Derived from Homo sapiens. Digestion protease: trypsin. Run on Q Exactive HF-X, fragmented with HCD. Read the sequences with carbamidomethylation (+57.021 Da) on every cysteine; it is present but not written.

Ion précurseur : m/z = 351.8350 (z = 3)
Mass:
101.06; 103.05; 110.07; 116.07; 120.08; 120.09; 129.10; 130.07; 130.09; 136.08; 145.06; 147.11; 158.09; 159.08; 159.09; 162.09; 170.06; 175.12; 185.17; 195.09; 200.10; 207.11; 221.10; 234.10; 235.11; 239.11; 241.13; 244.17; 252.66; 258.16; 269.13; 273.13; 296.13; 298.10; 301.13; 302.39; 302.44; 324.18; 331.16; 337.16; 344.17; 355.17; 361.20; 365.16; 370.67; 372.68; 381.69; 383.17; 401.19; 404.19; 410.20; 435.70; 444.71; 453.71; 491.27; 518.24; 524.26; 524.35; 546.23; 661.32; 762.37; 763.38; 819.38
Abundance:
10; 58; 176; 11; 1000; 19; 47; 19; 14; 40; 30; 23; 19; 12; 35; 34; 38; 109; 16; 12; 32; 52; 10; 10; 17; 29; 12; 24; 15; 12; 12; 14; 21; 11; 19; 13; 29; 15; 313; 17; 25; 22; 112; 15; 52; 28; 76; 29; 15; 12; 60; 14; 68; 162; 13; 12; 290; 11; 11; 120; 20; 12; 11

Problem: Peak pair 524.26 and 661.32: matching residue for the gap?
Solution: The two peaks differ by 137.06; this matches histidine (H), residue mass 137.06.

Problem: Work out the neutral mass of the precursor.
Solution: First m/z − 1.00728, then × 3: 1052.483 Da.

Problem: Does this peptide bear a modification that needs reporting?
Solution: No.

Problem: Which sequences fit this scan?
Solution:
- FSGTHYWR (confidence 0.99)

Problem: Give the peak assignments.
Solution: 120.08 = imm. F, 331.16 = y4^2, 524.26 = y3, 110.07 = imm. H, 453.71 = y7^2, 661.32 = y4, 361.20 = y2, 175.12 = y1, 381.69 = y5^2, 444.71 = y7-H2O^2, 410.20 = y6^2, 207.11 = a2, 136.08 = imm. Y, 159.09 = imm. W, 145.06 = int. SG, 239.11 = int. TH, 383.17 = int. SGTH, 372.68 = y5-H2O^2, 344.17 = y2-NH3, 296.13 = int. GTH, 762.37 = y5, 301.13 = int. HY, 158.09 = y1-NH3, 235.11 = b2, 401.19 = y6-H2O^2, 273.13 = int. HY-CO, 159.08 = int. GT, 221.10 = int. TH-H2O

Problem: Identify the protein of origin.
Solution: Hemopexin (HPX, P02790), residues 277 to 284.

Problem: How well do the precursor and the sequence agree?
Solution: The calculated value is m/z 351.8349, and the resulting error is +0.3 ppm.

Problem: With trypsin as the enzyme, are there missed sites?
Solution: No missed cleavages.

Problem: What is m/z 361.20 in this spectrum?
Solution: That peak, m/z 361.20, is y2: the last 2 residues (WR), charge 1+.